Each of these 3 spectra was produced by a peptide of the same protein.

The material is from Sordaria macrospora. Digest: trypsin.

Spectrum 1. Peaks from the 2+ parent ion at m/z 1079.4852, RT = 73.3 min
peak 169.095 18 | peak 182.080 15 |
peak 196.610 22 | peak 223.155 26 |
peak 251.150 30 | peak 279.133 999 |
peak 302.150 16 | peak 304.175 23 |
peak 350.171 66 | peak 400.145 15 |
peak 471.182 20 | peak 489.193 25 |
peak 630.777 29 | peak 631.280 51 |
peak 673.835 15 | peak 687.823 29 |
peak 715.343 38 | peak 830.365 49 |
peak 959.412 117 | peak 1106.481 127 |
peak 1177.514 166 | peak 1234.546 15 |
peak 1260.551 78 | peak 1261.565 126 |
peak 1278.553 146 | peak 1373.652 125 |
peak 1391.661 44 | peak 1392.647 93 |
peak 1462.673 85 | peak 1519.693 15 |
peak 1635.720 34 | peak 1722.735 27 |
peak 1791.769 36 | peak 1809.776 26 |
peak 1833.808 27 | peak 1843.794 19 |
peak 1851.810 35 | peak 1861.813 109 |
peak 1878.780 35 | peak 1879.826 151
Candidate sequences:
1. HIATYEDEFATLAGDSSAPY (firm, 99%)
Peaks accounted for:
279.133,y2
1177.514,b10
1879.826,b18
1278.553,b11
1106.481,b9
1373.652,b12-H2O
959.412,b8
1861.813,b18-H2O
1462.673,b13
1260.551,b11-H2O
350.171,y3
830.365,b7
1391.661,b12
715.343,b6
251.150,b2
630.777,b11-H2O++
223.155,a2
304.175,b3-H2O
1519.693,b14
182.080,y1

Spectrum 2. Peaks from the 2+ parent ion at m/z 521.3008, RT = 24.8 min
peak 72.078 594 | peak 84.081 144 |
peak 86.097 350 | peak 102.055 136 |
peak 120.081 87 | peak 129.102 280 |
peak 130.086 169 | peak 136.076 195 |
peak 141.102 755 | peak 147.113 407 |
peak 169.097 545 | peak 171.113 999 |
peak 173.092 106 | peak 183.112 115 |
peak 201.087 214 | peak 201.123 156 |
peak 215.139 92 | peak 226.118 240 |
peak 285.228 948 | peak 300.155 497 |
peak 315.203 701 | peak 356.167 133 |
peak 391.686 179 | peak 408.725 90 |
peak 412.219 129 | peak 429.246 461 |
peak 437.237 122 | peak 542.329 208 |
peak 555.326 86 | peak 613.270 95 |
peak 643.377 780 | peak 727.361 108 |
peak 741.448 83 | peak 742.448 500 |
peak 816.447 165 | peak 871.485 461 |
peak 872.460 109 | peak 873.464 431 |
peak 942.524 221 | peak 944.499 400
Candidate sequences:
1. VAEVTINPAK (firm, 99%)
Peaks accounted for:
171.113,b2
643.377,y6
141.102,PA-CO internal
315.203,y3
169.097,PA internal
742.448,y7
300.155,b3
429.246,y4
871.485,y8
147.113,y1
86.097,immonium L/I
129.102,y1-H2O
942.524,y9
201.087,AE internal
542.329,y5
130.086,y1-NH3
201.123,y2-NH3
84.081,immonium K-NH3
102.055,immonium E
412.219,y4-NH3
173.092,AE-CO internal
215.139,TI internal

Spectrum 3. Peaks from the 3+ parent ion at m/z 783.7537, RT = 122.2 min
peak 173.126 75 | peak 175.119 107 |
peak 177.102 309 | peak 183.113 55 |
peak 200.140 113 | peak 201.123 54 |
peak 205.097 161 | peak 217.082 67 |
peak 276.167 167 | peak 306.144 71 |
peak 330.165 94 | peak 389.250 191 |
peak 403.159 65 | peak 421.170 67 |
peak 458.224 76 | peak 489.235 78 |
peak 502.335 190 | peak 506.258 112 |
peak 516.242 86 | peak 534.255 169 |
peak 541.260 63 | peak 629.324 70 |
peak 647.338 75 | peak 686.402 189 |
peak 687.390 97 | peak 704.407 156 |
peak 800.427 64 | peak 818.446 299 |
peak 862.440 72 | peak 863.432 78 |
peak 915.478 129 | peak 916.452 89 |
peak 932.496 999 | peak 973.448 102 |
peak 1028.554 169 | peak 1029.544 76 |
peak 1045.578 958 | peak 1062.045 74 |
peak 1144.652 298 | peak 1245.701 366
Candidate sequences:
1. GFTDLLTDAGLTVLNNW[+15.9949]LLTR (good, 90%)
Peaks accounted for:
932.496,y7
1045.578,y8
1245.701,y10
177.102,a2
818.446,y6
1144.652,y9
389.250,y3
502.335,y4
686.402,y5-H2O
534.255,b5
1028.554,y8-NH3
276.167,y2
205.097,b2
704.407,y5
506.258,a5
175.119,y1
330.165,TDL internal
516.242,b5-H2O
173.126,TV-CO internal
647.338,b6
306.144,b3
629.324,b6-H2O
421.170,b4
217.082,TD internal
403.159,b4-H2O
183.113,TV-H2O internal
201.123,TV internal

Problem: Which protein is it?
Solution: Elongation factor 1-beta (SMACR_07431, A0A8S8ZQ80).

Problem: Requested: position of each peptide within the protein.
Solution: GFTDLLTDAGLTVLNNWLLTR (2-22), HIATYEDEFATLAGDSSAPY (59-78), VAEVTINPAK (85-94).

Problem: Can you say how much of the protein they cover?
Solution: The covered part amounts to 51 of 230 residues (22%).